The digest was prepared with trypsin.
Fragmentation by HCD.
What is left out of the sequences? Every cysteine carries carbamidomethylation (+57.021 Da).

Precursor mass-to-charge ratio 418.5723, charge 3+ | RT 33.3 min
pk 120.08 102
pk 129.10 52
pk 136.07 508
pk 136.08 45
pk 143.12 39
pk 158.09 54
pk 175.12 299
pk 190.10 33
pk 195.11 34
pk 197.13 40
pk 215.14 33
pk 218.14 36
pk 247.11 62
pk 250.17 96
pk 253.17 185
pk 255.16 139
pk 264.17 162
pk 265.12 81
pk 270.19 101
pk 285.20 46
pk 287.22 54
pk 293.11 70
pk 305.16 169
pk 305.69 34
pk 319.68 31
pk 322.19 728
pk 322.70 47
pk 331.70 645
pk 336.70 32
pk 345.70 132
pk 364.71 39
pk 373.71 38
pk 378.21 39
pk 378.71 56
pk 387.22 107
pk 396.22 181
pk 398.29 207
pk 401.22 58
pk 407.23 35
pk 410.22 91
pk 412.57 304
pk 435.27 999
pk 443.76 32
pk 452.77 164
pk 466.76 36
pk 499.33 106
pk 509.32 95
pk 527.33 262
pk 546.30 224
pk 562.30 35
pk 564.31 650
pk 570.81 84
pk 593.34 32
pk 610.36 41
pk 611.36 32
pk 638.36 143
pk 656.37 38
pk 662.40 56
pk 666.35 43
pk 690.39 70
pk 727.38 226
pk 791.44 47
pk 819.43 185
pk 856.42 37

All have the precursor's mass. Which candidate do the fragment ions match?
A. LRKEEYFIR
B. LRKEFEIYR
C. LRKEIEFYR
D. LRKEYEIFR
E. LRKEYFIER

The peptide is LRKEYEIFR (D).

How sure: 0.99
Marked peaks:
435.27 y3
322.19 y2
564.31 y4
136.07 Y immonium
412.57 p-H2O+++
175.12 y1
527.33 b4
727.38 y5
546.30 y4-H2O
398.29 b3
819.43 b6
253.17 b2-NH3
305.16 y2-NH3
264.17 b4++
255.16 b4-H2O++
345.70 b5++
499.33 a4
120.08 F immonium
270.19 b2
509.32 b4-H2O
410.22 b6++
570.81 y8++
265.12 EY-CO internal
293.11 EY internal
690.39 b5
401.22 b6-H2O++
662.40 a5
158.09 y1-NH3
791.44 a6
285.20 RK internal
856.42 y6
218.14 y3++
466.76 b7++
562.30 y8-NH3++
336.70 b5-H2O++